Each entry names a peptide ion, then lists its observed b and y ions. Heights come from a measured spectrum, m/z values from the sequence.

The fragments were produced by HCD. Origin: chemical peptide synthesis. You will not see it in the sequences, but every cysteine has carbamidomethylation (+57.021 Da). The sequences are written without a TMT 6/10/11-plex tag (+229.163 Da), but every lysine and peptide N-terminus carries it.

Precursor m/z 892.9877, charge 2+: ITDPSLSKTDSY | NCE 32
343.2543 18 b1
444.3019 8 b2
559.3289 100 b3
613.8270 1 y9^2+
650.8975 6 b8^2+
701.4213 4 b9^2+
743.4137 4 b5
758.9348 50 b10^2+
802.4508 7 b11^2+
842.4457 6 y5
856.4977 5 b6
929.4777 10 y6
943.5298 3 b7
1042.5618 4 y7
1129.5939 3 y8
1226.6466 75 y9
1341.6736 6 y10
1442.7212 14 y11

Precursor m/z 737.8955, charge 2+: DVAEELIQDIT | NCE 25
120.0655 1 y1
233.1496 8 y2
348.1765 3 y3
476.2351 10 y4
515.3027 6 b3
589.3192 2 y5
644.3453 10 b4
773.3879 45 b5
886.4719 100 b6
999.5560 70 b7
1127.6146 9 b8
1242.6415 28 b9

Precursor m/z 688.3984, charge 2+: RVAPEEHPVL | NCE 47
132.1019 3 y1
231.1703 43 y2
328.2231 24 y3
386.2713 68 b1
391.7397 54 b5^2+
456.2610 77 b6^2+
465.2820 2 y4
485.3397 17 b2
524.7905 33 b7^2+
556.3768 24 b3
573.3169 3 b8^2+
653.4296 4 b4
782.4722 99 b5
891.4570 2 y8
911.5148 100 b6
1048.5737 10 b7

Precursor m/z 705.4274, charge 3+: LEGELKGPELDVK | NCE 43
343.2543 49 b1
376.2757 100 y1
472.2969 35 b2
475.3441 71 y2
529.3184 12 b3
564.8551 17 b6^2+
590.3711 22 y3
593.3658 12 b7^2+
658.3609 60 b4
672.4186 4 y8^2+
703.4551 15 y4
706.4135 17 b9^2+
771.4450 25 b5
820.4690 23 b11^2+
821.9926 8 y11^2+
832.4977 7 y5
886.5139 6 y12^2+
929.5505 17 y6
986.5720 23 y7

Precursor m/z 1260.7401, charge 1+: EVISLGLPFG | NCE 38
223.1077 6 y2
320.1605 16 y3
359.2128 99 b1
433.2445 1 y4
458.2812 100 b2
571.3653 57 b3
658.3973 60 b4
771.4814 18 b5
828.5028 48 b6
941.5869 3 b7

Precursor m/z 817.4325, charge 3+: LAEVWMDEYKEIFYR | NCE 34
175.1190 31 y1
338.1823 6 y2
343.2543 25 b1
414.2914 15 b2
485.2507 8 y3
542.8213 2 y6^2+
543.3340 31 b3
598.3348 16 y4
624.3529 31 y7^2+
642.4024 28 b4
688.8742 100 y8^2+
727.3774 6 y5
746.3877 11 y9^2+
811.9080 5 y10^2+
828.4817 16 b5
862.4601 11 b10^2+
904.9476 16 y11^2+
926.9814 34 b11^2+
954.4818 16 y12^2+
959.5222 5 b6
983.5234 15 b12^2+
1019.0031 8 y13^2+
1054.5216 24 y14^2+
1057.0576 13 b13^2+
1074.5492 25 b7
1138.5894 10 b14^2+
1203.5917 4 b8

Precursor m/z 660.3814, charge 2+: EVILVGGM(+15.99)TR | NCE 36
175.1190 30 y1
276.1666 20 y2
359.2128 70 b1
458.2812 60 b2
571.3653 80 b3
684.4493 100 b4
783.5178 50 b5
840.5392 20 b6
897.5607 90 b7

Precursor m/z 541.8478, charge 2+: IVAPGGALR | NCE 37
175.1190 61 y1
288.2030 3 y2
343.2543 62 b1
416.2616 3 y4
442.3227 51 b2
473.2831 3 y5
513.3598 75 b3
570.3358 47 y6
610.4125 1 b4
641.3729 45 y7
667.4340 6 b5
724.4555 47 b6
740.4413 100 y8
795.4926 67 b7
908.5767 21 b8

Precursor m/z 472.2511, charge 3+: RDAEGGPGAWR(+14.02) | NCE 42
189.1346 79 y1
193.6393 14 b1^2+
251.1528 58 b2^2+
286.6713 4 b3^2+
300.6663 39 y5^2+
329.1770 2 y6^2+
351.1926 17 b4^2+
375.2139 18 y2
379.7034 15 b5^2+
386.2713 5 b1
408.2141 22 b6^2+
446.2510 20 y3
456.7405 17 b7^2+
485.2512 73 b8^2+
501.2982 7 b2
503.2725 100 y4
520.7698 16 b9^2+
600.3253 36 y5
657.3467 12 y6
701.3780 5 b4
714.3682 33 y7
758.3994 4 b5
815.4209 14 b6
843.4108 4 y8
914.4479 9 y9
969.4951 8 b8
1029.4749 4 y10
1040.5322 4 b9

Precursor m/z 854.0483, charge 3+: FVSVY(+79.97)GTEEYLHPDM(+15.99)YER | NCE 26
175.1190 13 y1
476.3070 10 b2
482.2031 43 y7^2+
538.7451 5 y8^2+
614.2603 11 y4
620.2768 17 y9^2+
662.4075 10 b4
684.7981 11 y10^2+
826.3400 100 y6
828.3539 8 y13^2+
867.9025 74 b12^2+
963.3989 26 y7
973.9424 14 b14^2+
1192.5488 8 b8
1193.5131 13 b17^2+
1321.5914 20 b9
1484.6548 6 b10
1597.7389 11 b11

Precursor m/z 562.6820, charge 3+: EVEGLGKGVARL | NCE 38
132.1019 10 y1
288.2030 9 y2
359.2128 79 b1
436.7976 4 y6^2+
458.2812 46 b2
465.3083 17 y7^2+
515.3300 21 y5
521.8503 4 y8^2+
550.3611 76 y9^2+
586.3580 43 b7^2+
587.3238 67 b3
614.8824 100 y10^2+
644.3453 82 b4
664.4166 91 y11^2+
699.9215 57 b10^2+
814.4508 9 b6
929.6094 5 y7
1099.7148 6 y9
1171.7087 9 b7
1228.7301 4 b8

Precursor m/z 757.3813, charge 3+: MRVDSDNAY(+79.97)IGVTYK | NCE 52
259.1595 25 b2^2+
361.2107 24 b1
366.2072 77 b4^2+
376.2757 72 y1
409.7232 9 b5^2+
467.2367 100 b6^2+
517.3118 16 b2
524.2582 50 b7^2+
539.3391 27 y2
559.7767 13 b8^2+
616.3802 4 b3
640.3867 20 y3
681.2916 4 b9^2+
731.4072 20 b4
796.4766 5 y5
818.4392 4 b5
933.4661 29 b6
1047.5090 15 b7

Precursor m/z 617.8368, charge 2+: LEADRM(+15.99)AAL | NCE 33
132.1019 12 y1
203.1390 23 y2
274.1761 3 y3
343.2543 47 b1
407.7346 63 b5^2+
421.2115 3 y4
472.2969 50 b2
481.2523 15 b6^2+
516.7709 15 b7^2+
543.3340 22 b3
552.2895 51 b8^2+
577.3126 65 y5
658.3609 100 b4
763.3767 14 y7
814.4620 8 b5
892.4193 14 y8

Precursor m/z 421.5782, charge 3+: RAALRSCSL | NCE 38
132.1019 42 y1
193.6393 35 b1^2+
219.1339 24 y2
229.1579 3 b2^2+
264.6764 7 b3^2+
321.2184 12 b4^2+
386.2713 2 b1
399.2690 7 b5^2+
442.7850 100 b6^2+
522.8004 7 b7^2+
566.3163 4 b8^2+
622.2977 10 y5
641.4296 7 b4
735.3818 5 y6
806.4189 10 y7
877.4560 15 y8